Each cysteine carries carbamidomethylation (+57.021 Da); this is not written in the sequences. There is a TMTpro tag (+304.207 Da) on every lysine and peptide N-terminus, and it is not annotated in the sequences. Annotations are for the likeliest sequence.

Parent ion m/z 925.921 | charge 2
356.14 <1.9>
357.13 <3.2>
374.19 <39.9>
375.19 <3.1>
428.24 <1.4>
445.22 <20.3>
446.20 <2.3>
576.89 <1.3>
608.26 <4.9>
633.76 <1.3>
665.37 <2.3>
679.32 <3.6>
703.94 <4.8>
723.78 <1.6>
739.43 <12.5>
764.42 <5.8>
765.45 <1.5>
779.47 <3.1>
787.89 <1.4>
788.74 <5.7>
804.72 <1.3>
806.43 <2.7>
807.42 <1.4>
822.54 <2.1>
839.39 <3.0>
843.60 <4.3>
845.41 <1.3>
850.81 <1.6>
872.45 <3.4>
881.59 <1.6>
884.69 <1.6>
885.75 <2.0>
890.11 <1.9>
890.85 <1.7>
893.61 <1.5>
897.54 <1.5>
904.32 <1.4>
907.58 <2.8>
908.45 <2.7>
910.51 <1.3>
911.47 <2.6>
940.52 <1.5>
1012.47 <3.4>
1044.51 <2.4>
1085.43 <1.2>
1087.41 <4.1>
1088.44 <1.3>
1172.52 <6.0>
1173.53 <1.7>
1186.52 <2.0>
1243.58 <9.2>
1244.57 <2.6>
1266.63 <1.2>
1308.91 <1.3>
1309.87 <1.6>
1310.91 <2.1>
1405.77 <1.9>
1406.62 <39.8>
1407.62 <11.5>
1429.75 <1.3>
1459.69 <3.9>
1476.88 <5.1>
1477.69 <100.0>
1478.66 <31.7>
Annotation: 374.19 y4 | 445.22 y5 | 608.26 y6 | 679.32 y7 | 839.39 y8 | 1087.41 y10 | 1186.52 y11 | 665.37 b3 | 764.42 b4 | 911.47 b5 | 1012.47 b6 | 1172.52 b7 | 1243.58 b8 | 1406.62 b9 | 1477.69 b10 | 357.13 y4-NH3 | 375.19 y4 isotope | 446.20 y5 isotope | 765.45 b4 isotope | 1088.44 y10 isotope | 1173.53 b7 isotope | 1244.57 b8 isotope | 1407.62 b9 isotope | 1478.66 b10 isotope
First choice: SSWVM(ox)TCAYAPSGN
Estimated probability: 0.99
Other possibilities: none
Share of listed intensity explained: 76%; Bond coverage: 8 of 13; Residues the ladder does not order: S1-W3, P11-N14

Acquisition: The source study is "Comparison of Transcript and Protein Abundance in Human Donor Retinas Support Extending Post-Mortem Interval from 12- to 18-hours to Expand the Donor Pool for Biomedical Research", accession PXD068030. Sample species: Homo sapiens. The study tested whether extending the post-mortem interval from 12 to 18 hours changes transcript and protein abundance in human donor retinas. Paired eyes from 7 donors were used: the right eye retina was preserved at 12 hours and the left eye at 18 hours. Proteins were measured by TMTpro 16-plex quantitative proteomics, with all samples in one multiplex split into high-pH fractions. Sample details: material: retina (macular punch inferior to fovea); mixed in multiplex: post-mortem interval 12 h and 18 h, 7 donors; fraction: high pH fraction 26% acetonitrile. The digest was prepared with trypsin. The peptide ions were fragmented by CID; the mass spectrometer was Orbitrap Eclipse. Fragment m/z values are accurate only to about 0.5.